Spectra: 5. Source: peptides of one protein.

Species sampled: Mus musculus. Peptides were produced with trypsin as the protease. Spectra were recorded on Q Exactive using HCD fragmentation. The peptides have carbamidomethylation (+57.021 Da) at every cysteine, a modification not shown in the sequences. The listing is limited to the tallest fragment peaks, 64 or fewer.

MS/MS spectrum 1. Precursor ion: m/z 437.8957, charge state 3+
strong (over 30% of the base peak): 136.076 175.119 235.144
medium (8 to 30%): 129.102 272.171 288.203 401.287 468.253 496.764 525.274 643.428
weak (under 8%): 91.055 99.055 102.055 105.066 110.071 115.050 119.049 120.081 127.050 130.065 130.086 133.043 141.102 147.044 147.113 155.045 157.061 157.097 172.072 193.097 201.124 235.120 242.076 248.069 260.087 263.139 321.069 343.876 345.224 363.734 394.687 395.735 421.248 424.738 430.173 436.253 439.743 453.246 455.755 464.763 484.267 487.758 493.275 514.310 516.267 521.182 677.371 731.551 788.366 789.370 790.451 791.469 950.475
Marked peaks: 175.119 (y1 +R), 288.203 (y2 +L), 401.287 (y3 +L), 643.428 (y4 +K[GG]), 395.735 (y5^2+ +M[Oxidation]), 453.246 (y6^2+ +D), 496.764 (y7^2+ +S), 525.274 (y8^2+ +G), 263.139 (b2 +YV), 363.734 (y5-CH4SO^2+), 421.248 (y6-CH4SO^2+), 464.763 (y7-CH4SO^2+), 487.758 (y7-H2O^2+), 493.275 (y8-CH4SO^2+), 516.267 (y8-H2O^2+), 235.144 (a2), 129.102 (int VG-CO), 157.097 (int VG), 242.076 (int GSD-H2O), 260.087 (int GSD), 136.076 (Y immonium)
Possible sequences:
1. YVGSDM[Oxidation]K[GG]LLR | 99%

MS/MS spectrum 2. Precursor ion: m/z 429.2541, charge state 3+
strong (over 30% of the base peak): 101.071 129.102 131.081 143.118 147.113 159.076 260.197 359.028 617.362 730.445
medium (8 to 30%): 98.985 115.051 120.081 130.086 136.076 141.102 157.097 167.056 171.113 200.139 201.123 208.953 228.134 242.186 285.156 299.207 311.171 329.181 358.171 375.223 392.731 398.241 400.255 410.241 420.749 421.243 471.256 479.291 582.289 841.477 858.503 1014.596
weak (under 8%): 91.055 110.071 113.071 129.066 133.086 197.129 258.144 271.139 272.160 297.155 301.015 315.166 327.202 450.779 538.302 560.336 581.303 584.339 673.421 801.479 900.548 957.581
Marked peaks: 147.113 (y1 +K), 260.197 (y2 +I), 375.223 (y3 +D), 617.362 (y4 +K[GG]), 730.445 (y5 +L), 858.503 (y6 +Q), 957.581 (y7 +V), 479.291 (y7^2+), 1014.596 (y8 +G), 159.076 (b2 +TG), 272.160 (b3 +I), 329.181 (b4 +G), 129.102 (y1-H2O), 130.086 (y1-NH3), 242.186 (y2-H2O), 841.477 (y6-NH3), 420.749 (y6-H2O^2+), 421.243 (y6-NH3^2+), 584.339 (y10-NH3^2+), 311.171 (b4-H2O), 410.241 (b5-H2O), 538.302 (b6-H2O), 131.081 (a2), 143.118 (int GI-CO), 157.097 (int GV), 171.113 (int GI), 200.139 (int VQ-CO), 228.134 (int VQ), 285.156 (int GVQ), 327.202 (int GIGV), 358.171 (int K[GG]D), 398.241 (int IGVQ), 471.256 (int LK[GG]D), 101.071 (Q immonium)
Possible sequences:
1. TGIGVQLK[GG]DIK | 99%

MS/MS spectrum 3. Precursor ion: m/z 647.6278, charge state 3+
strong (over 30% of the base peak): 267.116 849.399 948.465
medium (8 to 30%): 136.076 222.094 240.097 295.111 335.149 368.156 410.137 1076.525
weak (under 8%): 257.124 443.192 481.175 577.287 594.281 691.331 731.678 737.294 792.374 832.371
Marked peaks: 335.149 (y2 +CR), 577.287 (y3 +K[GG]), 691.331 (y4 +N), 792.374 (y5 +T), 849.399 (y6 +G), 948.465 (y7 +V), 1076.525 (y8 +Q), 295.111 (b2 +MY), 410.137 (b3 +D), 481.175 (b4 +A), 737.294 (b6 +QQ), 832.371 (y6-NH3), 594.281 (y9-NH3^2+), 267.116 (a2), 257.124 (int QQ), 136.076 (Y immonium)
Possible sequences:
1. MYDAQQQQVGTNK[GG]CR | 99%

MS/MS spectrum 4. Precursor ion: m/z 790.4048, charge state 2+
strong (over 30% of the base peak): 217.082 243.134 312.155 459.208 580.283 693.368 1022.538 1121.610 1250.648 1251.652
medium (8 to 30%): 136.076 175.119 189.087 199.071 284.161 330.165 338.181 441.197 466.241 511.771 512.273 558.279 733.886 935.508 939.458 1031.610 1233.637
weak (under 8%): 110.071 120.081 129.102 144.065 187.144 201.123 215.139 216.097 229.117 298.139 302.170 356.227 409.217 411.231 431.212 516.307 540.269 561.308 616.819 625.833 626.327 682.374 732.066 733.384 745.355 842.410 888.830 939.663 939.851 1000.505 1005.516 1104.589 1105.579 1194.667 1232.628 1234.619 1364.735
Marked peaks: 175.119 (y1 +R), 338.181 (y2 +Y), 409.217 (y3 +A), 466.241 (y4 +G), 580.283 (y5 +N), 693.368 (y6 +L), 935.508 (y7 +K[GG]), 1022.538 (y8 +S), 511.771 (y8^2+), 1121.610 (y9 +V), 561.308 (y9^2+), 1250.648 (y10 +E), 625.833 (y10^2+), 682.374 (y11^2+ +I), 217.082 (b2 +DT), 330.165 (b3 +I), 459.208 (b4 +E), 558.279 (b5 +V), 1005.516 (y8-NH3), 1104.589 (y9-NH3), 1232.628 (y10-H2O), 1233.637 (y10-NH3), 616.819 (y10-H2O^2+), 199.071 (b2-H2O), 312.155 (b3-H2O), 441.197 (b4-H2O), 540.269 (b5-H2O), 189.087 (a2), 302.170 (a3), 431.212 (a4), 187.144 (int TI-CO), 201.123 (int EV-CO), 215.139 (int TI), 229.117 (int EV), 243.134 (int IE), 356.227 (int K[GG]L), 136.076 (Y immonium), 512.273 (y8^2+ iso1), 1251.652 (y10 iso1)
Possible sequences:
1. DTIEVSK[GG]LNGAYR | 99%

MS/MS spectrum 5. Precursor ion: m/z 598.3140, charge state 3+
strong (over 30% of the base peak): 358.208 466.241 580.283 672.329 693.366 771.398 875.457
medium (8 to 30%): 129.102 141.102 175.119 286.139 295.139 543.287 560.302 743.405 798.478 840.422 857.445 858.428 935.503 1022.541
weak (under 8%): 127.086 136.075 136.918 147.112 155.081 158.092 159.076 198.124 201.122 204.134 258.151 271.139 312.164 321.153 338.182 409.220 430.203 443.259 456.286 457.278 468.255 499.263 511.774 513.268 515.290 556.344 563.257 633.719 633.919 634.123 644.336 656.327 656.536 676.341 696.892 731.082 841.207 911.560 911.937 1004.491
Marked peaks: 175.119 (y1 +R), 338.182 (y2 +Y), 409.220 (y3 +A), 466.241 (y4 +G), 580.283 (y5 +N), 693.366 (y6 +L), 935.503 (y7 +K[GG]), 468.255 (y7^2+), 1022.541 (y8 +S), 511.774 (y8^2+), 430.203 (b4), 543.287 (b5 +I), 672.329 (b6 +E), 771.398 (b7 +V), 858.428 (b8 +S), 158.092 (y1-NH3), 321.153 (y2-NH3), 563.257 (y5-NH3), 676.341 (y6-NH3), 840.422 (b8-H2O), 515.290 (a5), 644.336 (a6), 743.405 (a7), 443.259 (int SK[GG]L), 136.075 (Y immonium)
Possible sequences:
1. GRDTIEVSK[GG]LNGAYR | 99%

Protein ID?
Prolow-density lipoprotein receptor-related protein 1 (Lrp1, Q91ZX7).